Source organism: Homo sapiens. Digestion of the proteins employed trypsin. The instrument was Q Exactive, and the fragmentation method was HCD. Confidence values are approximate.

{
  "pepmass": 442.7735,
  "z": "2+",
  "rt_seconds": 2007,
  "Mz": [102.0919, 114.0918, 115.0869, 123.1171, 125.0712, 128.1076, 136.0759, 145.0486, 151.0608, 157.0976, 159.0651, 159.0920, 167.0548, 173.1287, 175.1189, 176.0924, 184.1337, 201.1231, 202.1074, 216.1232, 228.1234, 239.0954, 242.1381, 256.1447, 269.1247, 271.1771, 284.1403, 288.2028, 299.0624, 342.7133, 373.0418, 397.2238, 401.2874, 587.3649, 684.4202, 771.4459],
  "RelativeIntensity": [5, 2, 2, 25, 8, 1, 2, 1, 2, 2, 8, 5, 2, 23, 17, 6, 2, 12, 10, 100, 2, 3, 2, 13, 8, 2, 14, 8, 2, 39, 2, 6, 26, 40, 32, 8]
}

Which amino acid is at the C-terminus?
Arginine, written R.

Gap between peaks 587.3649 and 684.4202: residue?
They sit 97.0553 apart, and that matches proline (P) (residue mass 97.0528).

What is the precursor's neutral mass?
Multiplying (m/z − 1.00728) by 2 gives a neutral mass of 883.532 Da.

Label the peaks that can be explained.
175.1189: y1 +R, 288.2028: y2 +L, 401.2874: y3 +L, 587.3649: y4 +W, 684.4202: y5 +P, 342.7133: y5 2+, 771.4459: y6 +S, 201.1231: b2 +IS, 271.1771: y2-NH3, 173.1287: a2, 256.1447: internal-PW-CO, 284.1403: internal-PW, 397.2238: internal-PWL, 159.0920: W immonium

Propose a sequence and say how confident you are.
1) ISPWLLR (very high, 99%)

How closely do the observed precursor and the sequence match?
m/z (calc) = 442.7713; error = +5.1 ppm.

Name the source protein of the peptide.
DNA-directed RNA polymerase II subunit RPB1 (POLR2A, P24928), residues 1207 to 1213.

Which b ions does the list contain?
b2.